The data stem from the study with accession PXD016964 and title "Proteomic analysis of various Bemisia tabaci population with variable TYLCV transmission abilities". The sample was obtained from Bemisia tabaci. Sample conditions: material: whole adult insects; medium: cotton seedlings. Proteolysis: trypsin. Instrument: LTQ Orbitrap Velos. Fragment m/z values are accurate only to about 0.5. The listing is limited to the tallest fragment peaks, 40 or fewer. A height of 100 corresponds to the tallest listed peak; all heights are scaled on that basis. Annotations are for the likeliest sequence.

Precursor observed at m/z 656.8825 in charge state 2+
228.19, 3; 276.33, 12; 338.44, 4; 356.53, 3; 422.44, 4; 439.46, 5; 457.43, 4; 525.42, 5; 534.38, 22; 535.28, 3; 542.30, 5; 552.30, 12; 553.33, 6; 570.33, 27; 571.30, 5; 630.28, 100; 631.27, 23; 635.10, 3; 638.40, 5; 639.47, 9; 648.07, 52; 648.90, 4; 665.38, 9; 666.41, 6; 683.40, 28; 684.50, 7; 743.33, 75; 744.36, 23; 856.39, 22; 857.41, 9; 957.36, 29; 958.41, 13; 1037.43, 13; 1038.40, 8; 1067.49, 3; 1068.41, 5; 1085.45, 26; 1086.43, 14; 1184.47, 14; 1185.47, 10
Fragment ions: [(276.33, "y2"), (630.28, "y5"), (743.33, "y6"), (856.39, "y7"), (957.36, "y8"), (1085.45, "y9"), (1184.47, "y10"), (228.19, "b2"), (457.43, "b4"), (570.33, "b5"), (683.40, "b6"), (1037.43, "b9"), (1067.49, "y9-H2O"), (1068.41, "y9-NH3"), (534.38, "y9-H2O 2+"), (552.30, "b5-H2O"), (665.38, "b6-H2O"), (542.30, "a5"), (648.07, "precursor-H2O 2+"), (571.30, "b5 isotope"), (631.27, "y5 isotope"), (684.50, "b6 isotope"), (744.36, "y6 isotope"), (857.41, "y7 isotope"), (958.41, "y8 isotope"), (1038.40, "b9 isotope"), (1086.43, "y9 isotope"), (1185.47, "y10 isotope")]
Matches:
* KVQTIIPQETR, probability 99%
Theoretical neutral mass: 1311.7510 Da; Share of listed intensity explained: 91%; Backbone bonds with an ion: 7 of 10; Observed mass: 1311.750 Da